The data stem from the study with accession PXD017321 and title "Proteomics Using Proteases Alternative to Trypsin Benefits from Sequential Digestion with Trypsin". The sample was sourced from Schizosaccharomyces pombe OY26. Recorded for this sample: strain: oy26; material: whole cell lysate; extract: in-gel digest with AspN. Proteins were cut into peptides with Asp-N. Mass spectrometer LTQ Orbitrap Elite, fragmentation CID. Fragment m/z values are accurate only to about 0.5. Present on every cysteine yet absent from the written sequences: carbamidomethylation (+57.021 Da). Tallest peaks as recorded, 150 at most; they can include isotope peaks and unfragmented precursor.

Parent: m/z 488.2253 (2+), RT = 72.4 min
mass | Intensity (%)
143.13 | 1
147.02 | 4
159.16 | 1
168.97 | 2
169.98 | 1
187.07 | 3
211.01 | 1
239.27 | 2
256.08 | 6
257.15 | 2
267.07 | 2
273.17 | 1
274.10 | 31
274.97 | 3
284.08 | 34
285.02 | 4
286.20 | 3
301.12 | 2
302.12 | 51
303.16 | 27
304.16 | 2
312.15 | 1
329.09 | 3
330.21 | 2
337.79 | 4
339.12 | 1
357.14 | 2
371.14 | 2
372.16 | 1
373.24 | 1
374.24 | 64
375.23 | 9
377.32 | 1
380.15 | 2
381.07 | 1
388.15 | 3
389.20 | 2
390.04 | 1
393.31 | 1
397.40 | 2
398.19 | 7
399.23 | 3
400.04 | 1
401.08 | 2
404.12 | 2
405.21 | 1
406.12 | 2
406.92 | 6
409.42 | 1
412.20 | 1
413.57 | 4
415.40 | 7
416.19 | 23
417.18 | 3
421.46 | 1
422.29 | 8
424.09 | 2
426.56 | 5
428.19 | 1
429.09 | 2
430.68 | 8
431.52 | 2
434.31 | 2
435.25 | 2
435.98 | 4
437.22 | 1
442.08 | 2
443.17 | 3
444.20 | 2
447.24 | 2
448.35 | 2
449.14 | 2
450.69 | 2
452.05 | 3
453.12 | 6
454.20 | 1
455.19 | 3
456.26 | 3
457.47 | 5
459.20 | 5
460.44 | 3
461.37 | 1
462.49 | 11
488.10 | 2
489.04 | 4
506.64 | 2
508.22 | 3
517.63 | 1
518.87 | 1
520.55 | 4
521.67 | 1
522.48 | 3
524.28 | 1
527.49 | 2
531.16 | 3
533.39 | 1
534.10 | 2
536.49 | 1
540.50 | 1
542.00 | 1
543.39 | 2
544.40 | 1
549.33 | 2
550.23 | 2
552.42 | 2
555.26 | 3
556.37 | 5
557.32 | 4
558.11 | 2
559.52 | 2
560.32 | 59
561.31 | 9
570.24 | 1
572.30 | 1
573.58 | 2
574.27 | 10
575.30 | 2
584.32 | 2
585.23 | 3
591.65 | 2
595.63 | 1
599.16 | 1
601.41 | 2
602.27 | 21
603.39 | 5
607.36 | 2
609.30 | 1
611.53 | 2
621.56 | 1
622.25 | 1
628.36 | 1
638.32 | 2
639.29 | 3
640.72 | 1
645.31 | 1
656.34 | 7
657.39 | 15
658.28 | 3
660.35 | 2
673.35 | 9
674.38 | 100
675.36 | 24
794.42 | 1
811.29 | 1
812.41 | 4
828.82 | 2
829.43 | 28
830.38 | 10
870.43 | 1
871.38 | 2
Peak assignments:
ion	m/z
y1	147.02
y2	303.16
y3	374.24
y4	560.32
y5	674.38
b2	302.12
b3	416.19
b4	602.27
b5	673.35
b6	829.43
y5-17	657.39
b2-18	284.08
b3-18	398.19
b4-18	584.32
b4-17	585.23
b6-17	812.41
a2	274.10
a3	388.15
a4	574.27
y3 isotope	375.23
b3 isotope	417.18
y4 isotope	561.31
b4 isotope	603.39
y5-17 isotope	658.28
y5 isotope	675.36
b6 isotope	830.38
Likeliest peptide: DWNWARQ
ID confidence: very strong, 99%
Molecular formula: C44H58N14O12
Mass error: +0.2 ppm
Backbone bonds with an ion: 5 of 6
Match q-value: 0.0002
Protein's organism: Schizosaccharomyces pombe
Precursor neutral mass: 974.436 Da
Order taken from the database: D1-W2